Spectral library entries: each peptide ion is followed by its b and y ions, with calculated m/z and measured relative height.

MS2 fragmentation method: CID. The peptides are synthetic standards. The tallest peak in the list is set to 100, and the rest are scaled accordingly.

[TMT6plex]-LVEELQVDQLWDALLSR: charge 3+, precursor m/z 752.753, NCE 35
244.663 [1%] [y4++]
262.151 [19%] [y2]
343.254 [9%] [b1]
375.235 [30%] [y3]
442.323 [3%] [b2]
487.277 [3%] [y8++]
488.319 [22%] [y4]
551.306 [3%] [y9++]
559.356 [12%] [y5]
571.365 [3%] [b3]
608.820 [3%] [y10++]
658.354 [10%] [y11++]
674.383 [29%] [y6]
700.408 [52%] [b4]
722.383 [13%] [y12++]
778.925 [3%] [y13++]
813.492 [7%] [b5]
843.446 [4%] [y14++]
860.462 [52%] [y7]
941.551 [100%] [b6]
973.547 [9%] [y8]
1040.619 [9%] [b7]
1155.646 [3%] [b8]
1216.632 [6%] [y10]
1283.704 [1%] [b9]
1315.700 [1%] [y11]
1396.788 [4%] [b10]

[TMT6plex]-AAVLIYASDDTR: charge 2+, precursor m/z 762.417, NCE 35
276.167 [55%] [y2]
301.207 [9%] [b1]
372.244 [18%] [b2]
391.194 [9%] [y3]
470.722 [2%] [y8++]
471.313 [27%] [b3]
506.221 [2%] [y4]
576.798 [20%] [y10++]
584.397 [32%] [b4]
593.253 [4%] [y5]
664.290 [8%] [y6]
697.481 [39%] [b5]
827.353 [21%] [y7]
860.544 [19%] [b6]
931.581 [16%] [b7]
940.437 [19%] [y8]
1018.613 [6%] [b8]
1053.521 [29%] [y9]
1133.640 [22%] [b9]
1152.589 [13%] [y10]
1223.627 [14%] [y11]
1248.667 [100%] [b10]
1349.715 [3%] [b11]

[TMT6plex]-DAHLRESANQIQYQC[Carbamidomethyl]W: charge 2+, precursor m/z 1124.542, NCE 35
345.197 [17%] [b1]
365.128 [9%] [y2]
416.234 [6%] [b2]
493.186 [3%] [y3]
553.293 [13%] [b3]
612.320 [7%] [b9++]
656.250 [6%] [y4]
666.377 [9%] [b4]
676.349 [33%] [b10++]
732.891 [22%] [b11++]
784.308 [7%] [y5]
796.921 [54%] [b12++]
822.478 [10%] [b5]
878.452 [50%] [b13++]
897.392 [3%] [y6]
916.928 [3%] [y14++]
942.482 [100%] [b14++]
951.521 [20%] [b6]
952.447 [12%] [y15++]
1022.497 [39%] [b15++]
1025.451 [3%] [y7]
1038.553 [9%] [b7]
1109.590 [10%] [b8]
1210.531 [1%] [y9]
1223.633 [20%] [b9]
1351.692 [24%] [b10]
1426.606 [2%] [y11]
1464.776 [53%] [b11]
1582.707 [12%] [y12]
1592.834 [33%] [b12]
1695.791 [10%] [y13]
1755.898 [18%] [b13]
1832.850 [7%] [y14]
1883.956 [8%] [b14]
1903.887 [31%] [y15]

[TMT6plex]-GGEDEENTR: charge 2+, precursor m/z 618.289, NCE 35
175.119 [1%] [y1]
276.167 [2%] [y2]
287.192 [3%] [b1]
344.213 [2%] [b2]
390.210 [16%] [y3]
446.686 [1%] [y7++]
473.256 [13%] [b3]
475.197 [1%] [y8++]
519.252 [25%] [y4]
588.283 [100%] [b4]
648.295 [72%] [y5]
717.325 [27%] [b5]
763.322 [9%] [y6]
846.368 [30%] [b6]
892.364 [2%] [y7]
949.386 [4%] [y8]
960.411 [11%] [b7]
1061.458 [9%] [b8]

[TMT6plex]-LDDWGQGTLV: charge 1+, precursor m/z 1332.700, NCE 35
458.281 [28%] [b2]
573.308 [100%] [b3]
574.320 [61%] [y6]
759.387 [22%] [b4]
760.399 [31%] [y7]
816.409 [14%] [b5]
944.468 [31%] [b6]
1001.489 [28%] [b7]
1215.621 [17%] [b9]

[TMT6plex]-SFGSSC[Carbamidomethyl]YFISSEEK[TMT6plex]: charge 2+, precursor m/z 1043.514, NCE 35
317.202 [4%] [b1]
376.276 [36%] [y1]
464.271 [12%] [b2]
505.318 [30%] [y2]
521.292 [14%] [b3]
534.792 [1%] [y7++]
608.324 [19%] [b4]
616.324 [4%] [y8++]
634.361 [11%] [y3]
695.356 [16%] [b5]
696.339 [2%] [y9++]
721.393 [28%] [y4]
808.425 [100%] [y5]
811.882 [3%] [y12++]
855.387 [27%] [b6]
885.416 [3%] [y13++]
921.509 [43%] [y6]
1018.450 [31%] [b7]
1068.578 [35%] [y7]
1165.519 [63%] [b8]
1231.641 [19%] [y8]
1278.603 [69%] [b9]
1365.635 [13%] [b10]
1391.671 [19%] [y9]
1452.667 [3%] [b11]
1478.703 [12%] [y10]
1565.735 [9%] [y11]
1581.709 [16%] [b12]
1622.757 [20%] [y12]
1710.752 [25%] [b13]
1769.825 [14%] [y13]